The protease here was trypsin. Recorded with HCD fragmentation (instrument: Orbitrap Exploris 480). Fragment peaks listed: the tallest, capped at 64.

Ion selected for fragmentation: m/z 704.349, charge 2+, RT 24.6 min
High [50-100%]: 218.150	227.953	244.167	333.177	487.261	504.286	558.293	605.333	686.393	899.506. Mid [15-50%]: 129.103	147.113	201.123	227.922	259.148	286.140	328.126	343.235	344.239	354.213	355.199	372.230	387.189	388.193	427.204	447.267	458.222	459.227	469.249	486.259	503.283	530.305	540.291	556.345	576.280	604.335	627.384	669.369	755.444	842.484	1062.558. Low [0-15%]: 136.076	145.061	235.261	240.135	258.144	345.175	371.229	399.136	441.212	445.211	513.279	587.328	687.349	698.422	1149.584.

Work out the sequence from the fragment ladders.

The precursor sits at m/z 704.349 with charge 2+, so the neutral mass is 1406.683 Da.

y ladder (C-terminus first), start = water + proton (19.018):
y1 147.113: +128.095 = K
y2 244.167: +97.054 = P
y3 372.230: +128.063 = Q
y5 556.345: +184.115 = a gap consistent with A + L/I
y6 627.384: +71.039 = A
y7 698.422: +71.038 = A
y8 755.444: +57.022 = G
y9 842.484: +87.040 = S
y10 899.506: +57.022 = G
y11 1062.558: +163.052 = Y
y12 1149.584: +87.026 = S
Step from the last y ion to MH+: 258.11 = residues not identified by this step

Combined: <gap 258.11>SYGSGAA<gap 184.115>QPK. These steps give only the mass of each gap.

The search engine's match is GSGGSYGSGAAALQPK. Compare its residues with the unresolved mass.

258.11: GSGG, 258.096 by calculation
184.115: AL, 184.121 by calculation
Calculated mass 1406.679 Da; observed 1406.683 Da.

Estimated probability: 99%
Peak labels: {"129.103": "y1-H2O", "136.076": "Y immonium", "145.061": "b2", "147.113": "y1", "244.167": "y2", "328.126": "b5-H2O", "354.213": "y3-H2O", "355.199": "y3-NH3", "372.230": "y3", "556.345": "y5", "627.384": "y6", "698.422": "y7", "755.444": "y8", "842.484": "y9", "899.506": "y10", "1062.558": "y11", "1149.584": "y12"}